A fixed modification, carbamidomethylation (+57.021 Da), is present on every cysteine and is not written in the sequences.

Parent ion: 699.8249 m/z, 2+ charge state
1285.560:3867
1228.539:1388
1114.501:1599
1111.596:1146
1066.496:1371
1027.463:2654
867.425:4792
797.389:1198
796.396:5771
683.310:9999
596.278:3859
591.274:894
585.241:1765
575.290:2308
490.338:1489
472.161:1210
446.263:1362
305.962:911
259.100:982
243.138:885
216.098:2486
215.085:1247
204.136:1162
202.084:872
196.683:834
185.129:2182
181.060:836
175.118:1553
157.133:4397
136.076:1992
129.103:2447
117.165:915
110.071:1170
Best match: IGGGSCAISGGYGSR
ID confidence: 99%
Modifications: only the fixed ones | Formula: C56H91N19O21S | Calculated mass: 1397.6358 Da | Precursor error: -0.4 ppm | Matched intensity: 65% | Cleavages seen: 9 of 14 | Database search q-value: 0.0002
Identified fragments: 175.118 (y1) | 596.278 (y6) | 683.310 (y7) | 796.396 (y8) | 867.425 (y9) | 1027.463 (y10) | 1114.501 (y11) | 1228.539 (y13) | 1285.560 (y14) | 585.241 (b7-H2O) | 157.133 (internal AI-CO) | 185.129 (internal AI) | 202.084 (internal GGS) | 136.076 (Y immonium)

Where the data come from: Material from Homo sapiens was analysed. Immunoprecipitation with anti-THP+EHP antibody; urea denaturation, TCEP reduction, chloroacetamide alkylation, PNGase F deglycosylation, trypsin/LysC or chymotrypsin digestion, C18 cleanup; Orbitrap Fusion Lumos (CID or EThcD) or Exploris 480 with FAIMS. Experimental condition: material: urine; method: Orbitrap Exploris 480, FAIMS 3 compensation voltages, 180 min gradient. The protease here was trypsin. Fragmentation was carried out by HCD.